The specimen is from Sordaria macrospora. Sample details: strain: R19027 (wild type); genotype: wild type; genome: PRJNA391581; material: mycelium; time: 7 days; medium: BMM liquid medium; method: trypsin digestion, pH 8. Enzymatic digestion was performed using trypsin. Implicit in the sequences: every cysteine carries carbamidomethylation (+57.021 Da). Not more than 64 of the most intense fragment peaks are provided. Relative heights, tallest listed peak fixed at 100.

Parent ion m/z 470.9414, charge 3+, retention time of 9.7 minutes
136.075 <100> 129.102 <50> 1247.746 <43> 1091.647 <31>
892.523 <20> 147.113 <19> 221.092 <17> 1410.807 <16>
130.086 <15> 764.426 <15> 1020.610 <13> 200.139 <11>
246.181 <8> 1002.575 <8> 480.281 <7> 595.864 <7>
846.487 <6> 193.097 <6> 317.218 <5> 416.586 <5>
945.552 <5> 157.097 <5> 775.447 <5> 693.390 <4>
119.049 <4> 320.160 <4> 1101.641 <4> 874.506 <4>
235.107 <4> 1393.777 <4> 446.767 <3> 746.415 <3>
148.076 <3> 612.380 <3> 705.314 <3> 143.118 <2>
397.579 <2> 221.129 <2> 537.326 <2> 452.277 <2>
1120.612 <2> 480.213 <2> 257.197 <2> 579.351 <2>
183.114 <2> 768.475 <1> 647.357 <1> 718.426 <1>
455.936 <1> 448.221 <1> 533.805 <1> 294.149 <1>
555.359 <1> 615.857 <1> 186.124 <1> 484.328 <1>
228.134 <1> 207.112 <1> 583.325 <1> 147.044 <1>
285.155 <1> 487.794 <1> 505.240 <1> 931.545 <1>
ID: YGVAKKANVYAVK
Assignment confidence: 99%
Calculated mass: 1409.8031 Da; Intensity explained: 84%; Backbone bonds with an ion: 12 of 12; Source protein: Uncharacterized protein (SMACR_01351, A0A8S8ZR45); Residues: 235-247; Precursor neutral mass: 1409.802 Da; Stretches of unproven order: none
Interpreted peaks: 129.102 y1-H2O+ | 130.086 y1-NH3+ | 136.075 immonium Y | 147.113 y1+ | 157.097 internal GV | 193.097 a2+ | 200.139 internal AK | 207.112 internal YA-CO | 221.092 b2+ | 228.134 internal GVA | 235.107 internal YA | 246.181 y2+ | 257.197 internal KK | 285.155 internal ANV | 317.218 y3+ | 320.160 b3+ | 397.579 y11+++ | 416.586 y12+++ | 446.767 y8++ | 448.221 internal ANVY | 480.281 y4+ | 579.351 y5+ | 583.325 b11++ | 595.864 y11++ | 615.857 y12-NH3++ | 693.390 y6+ | 718.426 b7+ | 764.426 y7+ | 892.523 y8+ | 931.545 b9+ | 1020.610 y9+ | 1091.647 y10+ | 1247.746 y12+ | 1410.807 prec+